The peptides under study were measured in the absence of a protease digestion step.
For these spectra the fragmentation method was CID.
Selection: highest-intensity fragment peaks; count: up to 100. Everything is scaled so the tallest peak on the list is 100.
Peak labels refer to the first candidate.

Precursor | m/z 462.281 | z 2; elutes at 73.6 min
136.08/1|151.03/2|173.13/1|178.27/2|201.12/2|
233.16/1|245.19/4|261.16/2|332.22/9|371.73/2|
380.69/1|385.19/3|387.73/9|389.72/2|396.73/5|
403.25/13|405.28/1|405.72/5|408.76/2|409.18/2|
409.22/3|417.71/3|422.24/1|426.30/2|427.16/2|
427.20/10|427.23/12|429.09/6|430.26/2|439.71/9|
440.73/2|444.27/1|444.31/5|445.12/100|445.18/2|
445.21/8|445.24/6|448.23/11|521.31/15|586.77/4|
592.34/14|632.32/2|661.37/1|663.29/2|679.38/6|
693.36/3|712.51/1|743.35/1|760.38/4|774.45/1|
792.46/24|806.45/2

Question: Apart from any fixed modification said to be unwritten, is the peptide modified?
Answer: None.

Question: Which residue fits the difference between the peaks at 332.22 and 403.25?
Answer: That is a gap of 71.03, so it matches alanine (A) (residue mass 71.04).

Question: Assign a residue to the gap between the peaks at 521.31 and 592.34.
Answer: Subtraction gives 71.03, which matches the residue mass of alanine (A) (71.04).

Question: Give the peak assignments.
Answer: [(245.19, "y2"), (332.22, "y3"), (403.25, "y4"), (422.24, "b4"), (521.31, "b5"), (592.34, "b6"), (679.38, "b7"), (792.46, "b8"), (661.37, "b7-18"), (774.45, "b8-18")]

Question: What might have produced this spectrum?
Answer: LPPNVASLI (0.99)

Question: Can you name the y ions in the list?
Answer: y2, y3 and y4.